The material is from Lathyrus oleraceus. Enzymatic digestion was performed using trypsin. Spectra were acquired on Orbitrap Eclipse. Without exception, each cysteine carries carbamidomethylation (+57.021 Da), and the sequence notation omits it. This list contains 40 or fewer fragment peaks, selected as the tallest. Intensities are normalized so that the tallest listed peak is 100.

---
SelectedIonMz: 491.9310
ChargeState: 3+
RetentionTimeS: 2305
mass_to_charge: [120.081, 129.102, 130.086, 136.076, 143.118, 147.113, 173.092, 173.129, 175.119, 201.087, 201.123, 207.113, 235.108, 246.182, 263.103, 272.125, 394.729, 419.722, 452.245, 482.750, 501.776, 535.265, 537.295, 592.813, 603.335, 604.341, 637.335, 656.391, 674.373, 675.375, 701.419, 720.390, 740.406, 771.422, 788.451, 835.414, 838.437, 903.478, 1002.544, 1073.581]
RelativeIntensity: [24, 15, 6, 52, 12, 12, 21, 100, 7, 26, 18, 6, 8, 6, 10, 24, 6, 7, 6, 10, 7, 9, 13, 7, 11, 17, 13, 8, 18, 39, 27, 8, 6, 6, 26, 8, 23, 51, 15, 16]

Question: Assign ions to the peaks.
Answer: 147.113 [y1+], 701.419 [y6+], 788.451 [y7+], 394.729 [y7++], 903.478 [y8+], 452.245 [y8++], 1002.544 [y9+], 501.776 [y9++], 1073.581 [y10+], 537.295 [y10++], 637.335 [y12++], 201.123 [b2+], 129.102 [y1-H2O+], 130.086 [y1-NH3+], 771.422 [y7-NH3+], 592.813 [y11-H2O++], 173.129 [a2+], 173.092 [internal AE-CO], 201.087 [internal AE], 272.125 [internal AEA]

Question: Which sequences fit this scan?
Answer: SLAEAVDSPSLKEK
Certainty: 0.99